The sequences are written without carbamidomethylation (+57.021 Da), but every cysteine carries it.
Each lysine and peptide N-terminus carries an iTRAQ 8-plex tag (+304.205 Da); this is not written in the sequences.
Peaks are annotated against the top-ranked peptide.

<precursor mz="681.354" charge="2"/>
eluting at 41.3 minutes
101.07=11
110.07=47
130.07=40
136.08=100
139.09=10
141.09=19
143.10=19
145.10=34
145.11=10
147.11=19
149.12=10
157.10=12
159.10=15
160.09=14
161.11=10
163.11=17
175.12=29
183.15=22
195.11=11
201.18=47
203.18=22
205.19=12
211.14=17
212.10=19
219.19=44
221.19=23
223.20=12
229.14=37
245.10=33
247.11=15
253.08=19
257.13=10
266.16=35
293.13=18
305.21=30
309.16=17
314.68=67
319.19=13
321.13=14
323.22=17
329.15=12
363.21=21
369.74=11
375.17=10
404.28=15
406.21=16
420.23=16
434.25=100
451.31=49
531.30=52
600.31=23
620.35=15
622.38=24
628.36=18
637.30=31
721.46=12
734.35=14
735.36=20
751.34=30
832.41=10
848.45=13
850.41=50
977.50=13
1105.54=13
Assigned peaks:
m/z 329.15: y_2 +YF
m/z 637.30: y_5 +PPN
m/z 734.35: y_6 +P
m/z 434.25: b_1 +E
m/z 531.30: b_2 +P
m/z 628.36: b_3 +P
m/z 309.16: internal PPN
m/z 375.17: internal PNY
m/z 406.21: internal PPPN
m/z 600.31: internal PPPPPN
m/z 136.08: imm. Y
Suggested sequence: EPPPPPNYF
Confidence: 0.98
PTMs: only the fixed ones; Chemical formula: C59[13C]7H92N13[15N]O17; Theoretical neutral mass: 1360.6970 Da; Matched intensity: 25%; Protein's organism: Penaeus vannamei; Residues the ladder does not order: P5-N7, Y8-F9

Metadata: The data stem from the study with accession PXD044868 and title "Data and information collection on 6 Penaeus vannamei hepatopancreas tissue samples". This one is from Penaeus vannamei. Conditions of this sample: material: hepatopancreas; treatment: white spot syndrome virus infection; time: 12 h post infection. The digesting enzyme was trypsin. Analysis was carried out on Q Exactive HF.